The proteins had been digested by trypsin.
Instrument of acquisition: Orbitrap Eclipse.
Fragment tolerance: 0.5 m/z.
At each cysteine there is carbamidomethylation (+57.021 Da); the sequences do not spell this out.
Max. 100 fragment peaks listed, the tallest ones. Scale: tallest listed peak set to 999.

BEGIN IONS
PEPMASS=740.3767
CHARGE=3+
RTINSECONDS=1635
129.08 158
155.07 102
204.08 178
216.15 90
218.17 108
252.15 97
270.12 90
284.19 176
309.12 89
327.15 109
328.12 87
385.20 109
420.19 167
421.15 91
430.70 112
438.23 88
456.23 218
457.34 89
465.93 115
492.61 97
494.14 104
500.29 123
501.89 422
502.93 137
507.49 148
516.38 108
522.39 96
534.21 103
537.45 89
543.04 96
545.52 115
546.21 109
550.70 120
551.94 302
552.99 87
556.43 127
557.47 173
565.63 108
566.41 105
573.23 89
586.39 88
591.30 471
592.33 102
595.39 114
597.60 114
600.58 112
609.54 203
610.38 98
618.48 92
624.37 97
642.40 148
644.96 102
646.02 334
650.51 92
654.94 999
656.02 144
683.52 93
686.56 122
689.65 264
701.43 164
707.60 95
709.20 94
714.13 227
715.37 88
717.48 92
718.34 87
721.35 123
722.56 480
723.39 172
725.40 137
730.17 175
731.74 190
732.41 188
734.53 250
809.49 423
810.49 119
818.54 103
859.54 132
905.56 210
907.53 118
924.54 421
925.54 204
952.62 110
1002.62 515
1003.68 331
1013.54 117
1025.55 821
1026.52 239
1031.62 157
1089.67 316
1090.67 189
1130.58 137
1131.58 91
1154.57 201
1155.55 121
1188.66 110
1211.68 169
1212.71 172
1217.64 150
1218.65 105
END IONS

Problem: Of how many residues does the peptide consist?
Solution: Number of residues: 21.

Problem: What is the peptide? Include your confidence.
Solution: SQDKRDEATVSPSESTALVAK [99%]

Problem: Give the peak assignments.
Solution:
| m/z | ion |
|---|---|
| 216.15 | b2 |
| 218.17 | y2 |
| 465.93 | b8(2+) |
| 501.89 | y10(2+) |
| 516.38 | b9(2+) |
| 545.52 | y11(2+) |
| 609.54 | b11(2+) |
| 689.65 | y7 |
| 701.43 | b13(2+) |
| 809.49 | b15(2+) |
| 818.54 | y8 |
| 859.54 | b7 |
| 905.56 | y9 |
| 1002.62 | y10 or y19(2+) |
| 1013.54 | b9-18 |
| 1031.62 | b9 |
| 1089.67 | y11 |
| 1090.67 | y11 M+1 |
| 1130.58 | b10 |
| 1131.58 | b10 M+1 |
| 1188.66 | y12 |
| 1217.64 | b11 |
| 1218.65 | b11 M+1 |

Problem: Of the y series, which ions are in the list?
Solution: y2, y7, y8, y9, y10, y11 and y12.

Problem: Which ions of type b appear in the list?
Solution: b2, b7, b8, b9, b10, b11, b13 and b15.